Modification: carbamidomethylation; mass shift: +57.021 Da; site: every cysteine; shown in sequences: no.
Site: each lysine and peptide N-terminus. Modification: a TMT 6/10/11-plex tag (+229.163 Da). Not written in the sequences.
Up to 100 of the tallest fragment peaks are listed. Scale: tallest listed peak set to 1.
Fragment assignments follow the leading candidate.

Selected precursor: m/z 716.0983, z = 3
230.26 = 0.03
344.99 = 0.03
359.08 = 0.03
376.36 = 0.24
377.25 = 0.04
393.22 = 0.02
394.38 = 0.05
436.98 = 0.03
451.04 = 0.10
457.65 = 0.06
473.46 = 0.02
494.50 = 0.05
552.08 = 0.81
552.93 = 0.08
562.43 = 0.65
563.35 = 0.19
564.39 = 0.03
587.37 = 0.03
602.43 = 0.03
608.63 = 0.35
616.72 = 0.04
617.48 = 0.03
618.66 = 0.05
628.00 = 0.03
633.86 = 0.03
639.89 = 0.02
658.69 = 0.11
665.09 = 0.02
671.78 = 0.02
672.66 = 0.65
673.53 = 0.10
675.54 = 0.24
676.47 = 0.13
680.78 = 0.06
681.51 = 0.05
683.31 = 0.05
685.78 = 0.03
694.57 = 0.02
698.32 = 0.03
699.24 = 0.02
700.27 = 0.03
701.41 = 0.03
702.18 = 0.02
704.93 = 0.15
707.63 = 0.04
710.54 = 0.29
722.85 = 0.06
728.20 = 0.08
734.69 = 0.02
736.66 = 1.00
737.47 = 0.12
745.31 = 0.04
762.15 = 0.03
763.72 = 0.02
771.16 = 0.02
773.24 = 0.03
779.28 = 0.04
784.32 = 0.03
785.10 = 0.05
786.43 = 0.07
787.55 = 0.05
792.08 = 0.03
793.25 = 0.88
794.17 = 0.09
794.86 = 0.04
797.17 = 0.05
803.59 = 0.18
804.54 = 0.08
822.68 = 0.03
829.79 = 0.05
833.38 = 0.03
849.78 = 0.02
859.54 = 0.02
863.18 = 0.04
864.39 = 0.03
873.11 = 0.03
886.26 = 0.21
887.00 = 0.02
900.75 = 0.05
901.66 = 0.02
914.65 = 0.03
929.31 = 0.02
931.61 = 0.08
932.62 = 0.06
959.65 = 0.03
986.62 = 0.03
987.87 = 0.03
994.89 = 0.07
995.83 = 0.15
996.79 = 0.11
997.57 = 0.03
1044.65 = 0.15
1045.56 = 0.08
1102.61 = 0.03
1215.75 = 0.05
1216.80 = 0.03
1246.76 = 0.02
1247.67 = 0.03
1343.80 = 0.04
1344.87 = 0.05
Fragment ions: 376.36 -> y1 +K | 562.43 -> y2 +W | 675.54 -> y3 +L | 803.59 -> y4 +Q | 931.61 -> y5 +Q | 1044.65 -> y6 +L | 1246.76 -> y8 +SD | 900.75 -> b4 | 451.04 -> b4++ | 552.08 -> b6++ +SD | 1215.75 -> b7 +L | 608.63 -> b7++ | 1343.80 -> b8 +Q | 672.66 -> b8++ | 736.66 -> b9++ +Q | 793.25 -> b10++ +L | 886.26 -> b11++ +W | 710.54 -> precursor-H2O+++ | 377.25 -> y1 iso1 | 563.35 -> y2 iso1 | 676.47 -> y3 iso1 | 804.54 -> y4 iso1 | 901.66 -> b4 iso1 | 1045.56 -> y6 iso1 | 1216.80 -> b7 iso1
Possible sequences:
#1 KEAISDLQQLWK 99%
PTMs: only the fixed ones | Calculated mass: 2145.2766 Da | Precursor mass error: -1.7 ppm | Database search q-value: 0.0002 | Protein: Signal recognition particle subunit SRP72 (SRP72, O76094) | Position in protein: 464-475 | Precursor neutral mass: 2145.273 Da

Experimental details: Species of origin: Homo sapiens. The peptides result from digestion with trypsin. Fragmentation by CID; spectra measured on Orbitrap Fusion Lumos. Fragments were measured at unit resolution, so match them within 0.5 m/z.